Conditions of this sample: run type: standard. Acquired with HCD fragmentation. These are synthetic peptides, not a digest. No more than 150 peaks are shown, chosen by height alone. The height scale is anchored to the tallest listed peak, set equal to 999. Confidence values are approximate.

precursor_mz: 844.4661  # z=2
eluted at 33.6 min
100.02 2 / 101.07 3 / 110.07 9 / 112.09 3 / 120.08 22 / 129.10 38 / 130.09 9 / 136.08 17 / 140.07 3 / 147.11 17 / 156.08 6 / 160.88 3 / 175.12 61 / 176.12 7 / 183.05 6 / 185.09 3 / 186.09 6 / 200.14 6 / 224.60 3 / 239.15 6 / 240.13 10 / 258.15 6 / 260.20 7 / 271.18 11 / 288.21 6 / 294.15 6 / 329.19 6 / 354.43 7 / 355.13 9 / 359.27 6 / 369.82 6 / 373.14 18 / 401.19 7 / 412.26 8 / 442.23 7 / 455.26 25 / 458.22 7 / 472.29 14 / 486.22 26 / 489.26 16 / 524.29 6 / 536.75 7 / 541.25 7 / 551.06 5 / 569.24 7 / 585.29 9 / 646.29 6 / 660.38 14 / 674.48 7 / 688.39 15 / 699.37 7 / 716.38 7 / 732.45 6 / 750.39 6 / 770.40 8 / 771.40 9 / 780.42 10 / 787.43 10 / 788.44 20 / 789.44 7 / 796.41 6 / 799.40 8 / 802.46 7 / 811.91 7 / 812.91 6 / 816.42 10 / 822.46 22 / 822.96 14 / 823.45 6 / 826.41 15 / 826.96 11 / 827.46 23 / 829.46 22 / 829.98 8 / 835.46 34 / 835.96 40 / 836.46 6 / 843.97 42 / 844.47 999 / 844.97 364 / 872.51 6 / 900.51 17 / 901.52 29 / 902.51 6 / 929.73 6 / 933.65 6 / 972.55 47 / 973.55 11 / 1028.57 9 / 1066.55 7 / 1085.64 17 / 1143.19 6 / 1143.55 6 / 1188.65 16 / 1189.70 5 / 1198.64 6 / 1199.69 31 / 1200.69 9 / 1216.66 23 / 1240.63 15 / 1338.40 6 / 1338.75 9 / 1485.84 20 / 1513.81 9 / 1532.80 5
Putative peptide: AGGFRNIAIQTSPSLR
Probability correct: 99%
Other contenders: none in contention
Modified residues: none; Chemical formula: C73H122N24O22; Precursor mass error: +0.6 ppm; Intensity explained: 62%; Backbone bonds with an ion: 10 of 15; Observed mass: 1686.918 Da; Order not fixed by the main ion series: A1-G3, F4-R5, T11-S12, P13-S14
Annotated peaks: y1 at 175.12, y2 at 288.21, y4 at 472.29, y6 at 660.38, y7 at 788.44, y8 at 901.52, y9 at 972.55, y10 at 1085.64, y11 at 1199.69, b3 at 186.09, b5 at 489.26, b7 at 716.38, b8 at 787.43, b9 at 900.51, b10 at 1028.57, b12 at 1216.66, b15 at 1513.81, y2-NH3 at 271.18, y4-NH3 at 455.26, y7-NH3 at 771.40, y12-NH3 at 1338.75, y13-NH3 at 1485.84, b6-H2O at 585.29, b7-NH3 at 699.37, b8-NH3 at 770.40, b12-H2O at 1198.64, a2 at 101.07, a12 at 1188.65, p-H2O^2 at 835.46, p-NH3^2 at 835.96, p^2 at 844.47, int(SP) at 185.09, int(NIAI) at 412.26, immonium R-NH3 at 112.09, immonium F at 120.08, y1 13C at 176.12, y7 13C at 789.44, p-NH3^2 13C at 836.46, y9 13C at 973.55, y11 13C at 1200.69